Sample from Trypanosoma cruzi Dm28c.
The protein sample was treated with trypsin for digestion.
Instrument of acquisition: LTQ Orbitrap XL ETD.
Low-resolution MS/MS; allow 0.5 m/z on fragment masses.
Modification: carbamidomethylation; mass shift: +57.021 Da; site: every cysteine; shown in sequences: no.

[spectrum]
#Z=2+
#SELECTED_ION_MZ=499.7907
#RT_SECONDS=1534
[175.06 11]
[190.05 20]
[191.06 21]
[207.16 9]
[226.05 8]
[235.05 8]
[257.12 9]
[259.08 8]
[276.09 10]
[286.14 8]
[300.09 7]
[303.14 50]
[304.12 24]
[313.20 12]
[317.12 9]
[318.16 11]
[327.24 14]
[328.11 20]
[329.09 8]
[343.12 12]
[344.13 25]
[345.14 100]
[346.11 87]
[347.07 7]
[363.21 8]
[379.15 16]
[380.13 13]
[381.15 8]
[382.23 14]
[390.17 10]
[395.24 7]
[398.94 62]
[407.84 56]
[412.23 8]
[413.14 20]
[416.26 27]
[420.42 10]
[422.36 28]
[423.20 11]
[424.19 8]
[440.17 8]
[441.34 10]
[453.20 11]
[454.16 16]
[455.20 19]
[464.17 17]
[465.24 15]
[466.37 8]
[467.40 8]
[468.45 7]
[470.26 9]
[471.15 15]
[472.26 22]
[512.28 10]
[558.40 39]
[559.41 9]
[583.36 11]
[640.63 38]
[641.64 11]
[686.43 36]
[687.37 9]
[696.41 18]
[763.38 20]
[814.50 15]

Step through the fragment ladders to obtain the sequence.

Precursor (2+) at m/z 499.7907: neutral mass 997.567 Da.

Stepping through the y ions from the C-terminus, beginning from water plus a proton (19.018):
y1 175.06: +156.04 = R
y2 303.14: +128.08 = K/Q
y3 416.26: +113.12 = L/I
y5 558.40: +142.14 = a gap consistent with A + A
y6 686.43: +128.03 = K/Q
y7 814.50: +128.07 = K/Q
What is left from the last y ion to MH+: 184.07 = maybe A + L/I, or P + S; order not shown

b ions read from the N-terminal end; the starting point is a proton (1.007):
b 313.20: +312.19 = a gap consistent with R + R
b 441.34: +128.14 = K/Q
b 512.28: +70.94 = A
b 583.36: +71.08 = A
b 696.41: +113.05 = L/I
Mass difference, last b ion to MH+ minus H2O: 284.15 = maybe F + H, or H + M(+15.99), or K/Q + R; order not shown

These steps get as far as <184.07>(K/Q)(K/Q)AAL(K/Q)R, leaving the gaps open. Any L could be I.

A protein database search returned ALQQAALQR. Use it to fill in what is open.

The gap of 184.07 is AL, calculated 184.121.
The peptide's calculated mass is 997.567 Da.

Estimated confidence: secure, 99%
Ion assignments: 175.06 -> y1; 286.14 -> y2-17; 303.14 -> y2; 313.20 -> b3; 407.84 -> y7^2; 416.26 -> y3; 441.34 -> b4; 470.26 -> y4-17; 512.28 -> b5; 558.40 -> y5; 559.41 -> y5 isotope; 583.36 -> b6; 686.43 -> y6; 687.37 -> y6 isotope; 696.41 -> b7; 814.50 -> y7